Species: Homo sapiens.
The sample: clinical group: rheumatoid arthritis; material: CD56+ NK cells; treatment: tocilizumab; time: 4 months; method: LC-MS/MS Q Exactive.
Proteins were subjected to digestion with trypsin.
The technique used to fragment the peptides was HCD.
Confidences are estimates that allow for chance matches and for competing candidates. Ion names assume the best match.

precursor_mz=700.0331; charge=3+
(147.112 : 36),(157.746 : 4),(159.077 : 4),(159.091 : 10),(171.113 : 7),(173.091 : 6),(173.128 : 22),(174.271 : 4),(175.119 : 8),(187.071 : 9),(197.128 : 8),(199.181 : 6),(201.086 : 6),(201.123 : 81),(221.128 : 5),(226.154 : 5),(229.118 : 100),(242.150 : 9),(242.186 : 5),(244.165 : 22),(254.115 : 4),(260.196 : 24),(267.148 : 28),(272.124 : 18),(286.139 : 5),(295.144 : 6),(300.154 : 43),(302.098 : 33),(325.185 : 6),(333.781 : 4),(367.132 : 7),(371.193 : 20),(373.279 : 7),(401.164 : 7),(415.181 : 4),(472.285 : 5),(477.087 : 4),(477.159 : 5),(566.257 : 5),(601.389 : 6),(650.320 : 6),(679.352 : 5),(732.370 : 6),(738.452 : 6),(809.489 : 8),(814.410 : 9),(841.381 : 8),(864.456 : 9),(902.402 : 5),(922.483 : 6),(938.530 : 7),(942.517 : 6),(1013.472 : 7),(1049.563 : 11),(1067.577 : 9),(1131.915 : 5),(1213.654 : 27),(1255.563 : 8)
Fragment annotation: y1 at 147.112; y2 at 260.196; y3 at 373.279; y5 at 601.389; y6 at 738.452; y7 at 809.489; y8 at 938.530; y10 at 1213.654; y14^2+ at 814.410; b2 at 229.118; b3 at 300.154; b4 at 371.193; y2-18 at 242.186; y9-17 at 1049.563; a2 at 201.123; int(GE-28) at 159.077; int(AV) at 171.113; int(EA-28) at 173.091; int(GE) at 187.071; int(EA) at 201.086; int(AAV) at 242.150; int(EAA-18) at 254.115; int(EAA) at 272.124; int(VGE) at 286.139; int(GED) at 302.098; int(VGED) at 401.164; int(GEDL) at 415.181
Top candidate: VEAAVGEDLFQEAHEVILK at M+1
Posterior probability: 0.90
Close rivals: n/a
Elemental formula: C94H149N23O31; Monoisotopic mass: 2096.0790 Da; Bond coverage: 12 of 18; Source protein: Glutathione S-transferase theta-1 (GSTT1, P30711); Residues: 198-216; Protein's organism: Homo sapiens; Measured neutral mass: 2097.077 Da (M+1 peak)